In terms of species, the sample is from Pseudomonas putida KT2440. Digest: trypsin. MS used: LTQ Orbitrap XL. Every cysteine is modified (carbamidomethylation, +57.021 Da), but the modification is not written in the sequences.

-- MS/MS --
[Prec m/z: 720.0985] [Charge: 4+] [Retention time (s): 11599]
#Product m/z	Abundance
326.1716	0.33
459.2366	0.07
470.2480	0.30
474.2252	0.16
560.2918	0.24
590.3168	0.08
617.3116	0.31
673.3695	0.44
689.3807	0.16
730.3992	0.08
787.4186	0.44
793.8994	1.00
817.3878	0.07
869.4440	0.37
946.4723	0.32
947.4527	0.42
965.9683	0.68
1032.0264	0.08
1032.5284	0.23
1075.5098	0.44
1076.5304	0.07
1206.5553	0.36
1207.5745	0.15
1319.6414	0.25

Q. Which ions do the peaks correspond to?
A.
470.2480 → y4+
617.3116 → y5+
730.3992 → y6+
946.4723 → y8+
1075.5098 → y9+
1206.5553 → y10+
1319.6414 → y11+
817.3878 → y14++
965.9683 → y17++
459.2366 → b4+
560.2918 → b5+
673.3695 → b6+
787.4186 → b7+
947.4527 → b8+
474.2252 → b8++

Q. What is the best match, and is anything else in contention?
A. KACVTINCPSLNAELMESELFGHTR, probability 99%

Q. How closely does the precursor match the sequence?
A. Calculated m/z 720.0978 implies an error of +1.0 ppm.

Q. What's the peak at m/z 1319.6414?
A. Identity of m/z 1319.6414: y11+ - the last 11 residues (LMESELFGHTR), charge 1+.